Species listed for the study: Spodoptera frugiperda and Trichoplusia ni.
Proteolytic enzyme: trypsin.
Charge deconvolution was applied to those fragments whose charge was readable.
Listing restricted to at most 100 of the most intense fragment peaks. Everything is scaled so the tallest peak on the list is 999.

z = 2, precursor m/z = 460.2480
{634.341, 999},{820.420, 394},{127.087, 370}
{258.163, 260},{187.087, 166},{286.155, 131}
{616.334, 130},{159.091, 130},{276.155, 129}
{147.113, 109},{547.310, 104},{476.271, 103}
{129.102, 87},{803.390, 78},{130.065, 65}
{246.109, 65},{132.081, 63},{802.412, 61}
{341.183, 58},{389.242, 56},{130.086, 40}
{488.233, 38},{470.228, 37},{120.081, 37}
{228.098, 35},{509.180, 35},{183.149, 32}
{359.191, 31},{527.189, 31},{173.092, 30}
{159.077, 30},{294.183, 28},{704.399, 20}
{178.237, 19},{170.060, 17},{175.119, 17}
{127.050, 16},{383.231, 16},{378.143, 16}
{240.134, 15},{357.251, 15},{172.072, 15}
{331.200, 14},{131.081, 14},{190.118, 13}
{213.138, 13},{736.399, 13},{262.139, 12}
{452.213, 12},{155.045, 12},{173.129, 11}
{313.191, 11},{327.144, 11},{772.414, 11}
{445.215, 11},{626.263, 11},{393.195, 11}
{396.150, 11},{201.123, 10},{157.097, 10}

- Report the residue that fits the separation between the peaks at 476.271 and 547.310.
  The match is alanine (A): gap 71.039, residue mass 71.037.

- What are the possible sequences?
  VWSASLEK
Confidence: 99%

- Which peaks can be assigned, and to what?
  634.341 y6
820.420 y7
258.163 a2
286.155 b2
616.334 y6-H2O
159.091 W immonium
276.155 y2
147.113 y1
547.310 y5
476.271 y4
129.102 y1-H2O
803.390 y7-NH3
246.109 SAS internal
802.412 y7-H2O
389.242 y3
130.086 y1-NH3
228.098 SAS-H2O internal
359.191 SASL internal
159.077 SA internal
131.081 SA-CO internal
173.129 SL-CO internal
201.123 SL internal

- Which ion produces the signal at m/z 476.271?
  m/z 476.271 is assigned as y4, that is, the last 4 residues (SLEK), charge 1+.

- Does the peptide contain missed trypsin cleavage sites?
  No missed cleavages.